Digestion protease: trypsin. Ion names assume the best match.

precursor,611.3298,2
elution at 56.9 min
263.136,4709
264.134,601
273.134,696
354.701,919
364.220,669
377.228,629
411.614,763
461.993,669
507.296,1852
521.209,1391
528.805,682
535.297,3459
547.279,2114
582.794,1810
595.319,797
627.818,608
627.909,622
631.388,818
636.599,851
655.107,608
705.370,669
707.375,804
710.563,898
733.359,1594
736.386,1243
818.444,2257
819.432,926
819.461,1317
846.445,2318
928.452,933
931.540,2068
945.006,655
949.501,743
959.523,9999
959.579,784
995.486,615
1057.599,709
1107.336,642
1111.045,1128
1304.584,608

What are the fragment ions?
263.136  y2 +PF
995.486  y9
535.297  b5
846.445  b8 +PDV
959.523  b9 +L
818.444  a8

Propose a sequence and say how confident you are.
LIGNHPDVLPF
How sure: high
Other possibilities: -

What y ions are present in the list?
y2 and y9.

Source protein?
Midasin (MDN1, Q9NU22), residues 101 to 111.

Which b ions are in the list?
b5, b8 and b9.